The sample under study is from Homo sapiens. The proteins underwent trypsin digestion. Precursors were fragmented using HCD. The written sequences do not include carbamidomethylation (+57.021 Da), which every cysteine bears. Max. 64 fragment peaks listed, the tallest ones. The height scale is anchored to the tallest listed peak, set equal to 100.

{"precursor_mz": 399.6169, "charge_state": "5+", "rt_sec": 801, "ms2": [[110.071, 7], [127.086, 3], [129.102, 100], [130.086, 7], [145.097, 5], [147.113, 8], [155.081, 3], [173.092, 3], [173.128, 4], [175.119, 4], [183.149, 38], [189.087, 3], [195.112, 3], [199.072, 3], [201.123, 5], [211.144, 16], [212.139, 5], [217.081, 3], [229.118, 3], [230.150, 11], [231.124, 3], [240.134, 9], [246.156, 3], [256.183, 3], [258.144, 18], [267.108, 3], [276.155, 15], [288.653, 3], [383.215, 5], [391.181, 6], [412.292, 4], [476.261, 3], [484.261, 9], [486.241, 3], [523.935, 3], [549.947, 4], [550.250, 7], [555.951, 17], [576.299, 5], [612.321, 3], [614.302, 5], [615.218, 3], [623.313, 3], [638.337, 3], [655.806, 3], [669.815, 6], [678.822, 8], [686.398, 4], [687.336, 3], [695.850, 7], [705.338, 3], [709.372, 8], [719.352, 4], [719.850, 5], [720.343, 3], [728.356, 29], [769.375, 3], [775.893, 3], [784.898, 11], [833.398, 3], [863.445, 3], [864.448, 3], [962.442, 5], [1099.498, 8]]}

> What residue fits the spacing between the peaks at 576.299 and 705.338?
The spacing of 129.039 matches glutamate (E), whose residue mass is 129.043.

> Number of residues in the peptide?
Number of residues: 17.

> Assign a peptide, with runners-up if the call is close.
* VTKPIVEKHEQEGKDEK [secure, 99%]

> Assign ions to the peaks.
{"imm. H": 110.071, "y1-H2O": 129.102, "y1-NH3": 130.086, "y1": 147.113, "a2": 173.128, "b2": 201.123, "y2-H2O": 258.144, "y2": 276.155, "y5 2+": 288.653, "y3": 391.181, "y9 2+": 550.250, "y14 3+": 555.951, "y5": 576.299, "y10 2+": 614.302, "y11-H2O 2+": 669.815, "y11 2+": 678.822, "y6-H2O": 687.336, "y6": 705.338, "y12-H2O 2+": 719.352, "y12-NH3 2+": 719.850, "y12 2+": 728.356, "y13-H2O 2+": 775.893, "y13 2+": 784.898, "y7": 833.398, "y8": 962.442, "y9": 1099.498}

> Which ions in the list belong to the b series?
b2.

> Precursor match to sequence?
That is an error of 0.0 ppm, since the calculated m/z is 399.6169.

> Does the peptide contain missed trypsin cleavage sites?
Number missed: 2, directly after K8 and K14.

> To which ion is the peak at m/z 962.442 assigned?
m/z 962.442, ion y8, the last 8 residues (EQEGKDEK), charge 1+.